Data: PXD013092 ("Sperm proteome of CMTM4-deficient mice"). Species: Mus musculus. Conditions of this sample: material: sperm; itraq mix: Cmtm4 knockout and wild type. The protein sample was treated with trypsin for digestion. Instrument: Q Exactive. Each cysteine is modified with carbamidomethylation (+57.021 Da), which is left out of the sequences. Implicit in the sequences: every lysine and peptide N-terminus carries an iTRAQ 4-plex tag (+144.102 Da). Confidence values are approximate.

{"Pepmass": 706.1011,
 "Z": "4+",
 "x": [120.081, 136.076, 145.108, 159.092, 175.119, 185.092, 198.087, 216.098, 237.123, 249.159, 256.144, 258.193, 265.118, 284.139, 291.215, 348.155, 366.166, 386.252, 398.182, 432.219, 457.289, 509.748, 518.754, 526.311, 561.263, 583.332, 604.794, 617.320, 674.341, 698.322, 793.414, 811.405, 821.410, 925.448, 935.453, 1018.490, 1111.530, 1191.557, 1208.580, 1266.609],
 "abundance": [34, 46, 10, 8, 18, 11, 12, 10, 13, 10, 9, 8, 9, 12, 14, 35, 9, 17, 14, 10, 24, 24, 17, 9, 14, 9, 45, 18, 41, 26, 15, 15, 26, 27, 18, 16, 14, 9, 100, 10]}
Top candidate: LQACGFNTVTTYIPWNLHEQER
Match confidence: confident
Could also be: none in contention
Modifications: only the fixed ones | Chemical formula: C123[13C]3H189N34[15N]O37S | Precursor error: -0.8 ppm | Intensity explained: 87% | Cleavages seen: 15 of 21 | Neutral mass: 2820.375 Da | Stretches of unproven order: T8-I13, Q20-E21
Interpreted peaks:
immonium F	120.081
immonium Y	136.076
whole tag	145.108
immonium W	159.092
y1+	175.119
int NT-H2O	198.087
int NT	216.098
int TY-CO	237.123
int PW-CO	256.144
b1+	258.193
int TY	265.118
int PW	284.139
int TTY-H2O	348.155
int TTY	366.166
b2+	386.252
int PWN	398.182
y3+	432.219
b3+	457.289
y4+	561.263
y9++	604.794
b4+	617.320
b5+	674.341
y5+	698.322
a6+	793.414
y6+	811.405
b6+	821.410
y7+	925.448
b7+	935.453
b8-H2O+	1018.490
y8+	1111.530
y9-NH3+	1191.557
y9+	1208.580